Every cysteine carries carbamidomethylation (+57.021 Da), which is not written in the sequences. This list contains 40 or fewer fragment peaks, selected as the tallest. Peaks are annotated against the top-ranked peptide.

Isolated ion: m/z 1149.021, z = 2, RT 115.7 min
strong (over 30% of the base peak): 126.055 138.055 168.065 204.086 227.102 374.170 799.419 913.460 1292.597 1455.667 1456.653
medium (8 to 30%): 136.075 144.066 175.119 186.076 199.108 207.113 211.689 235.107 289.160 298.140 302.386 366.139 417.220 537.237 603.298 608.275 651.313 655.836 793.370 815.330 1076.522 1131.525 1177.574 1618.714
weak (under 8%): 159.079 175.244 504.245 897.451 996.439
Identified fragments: 175.119 y1 +R, 289.160 y2 +N, 417.220 y3 +Q, 603.298 y4 +W, 799.419 y6 +PV, 913.460 y7 +N, 1076.522 y8 +Y, 1177.574 y9 +T, 1292.597 y10 +D, 1455.667 y11 +Y, 1618.714 y12 +Y, 996.439 y15++ +PEF, 235.107 b2 +AY, 207.113 a2, 298.140 int(APE), 374.170 int(PEF), 537.237 int(PEFY), 815.330 int(PEFYYD), 136.075 imm(Y), 1456.653 y11 M+1
Top hit: AYAPEFYYDTYNPVWQNR
Posterior probability: 99%
PTMs: none; Calculated mass: 2296.0225 Da; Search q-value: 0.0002

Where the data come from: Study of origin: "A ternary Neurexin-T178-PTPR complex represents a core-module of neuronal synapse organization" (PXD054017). The study's record names Mus musculus and Rattus norvegicus. Sample details: material: brain membrane fraction; treatment: none (input membranes); method: Q Exactive HF-X, HCD top25. Proteins were cut into peptides with trypsin. Fragmentation = HCD.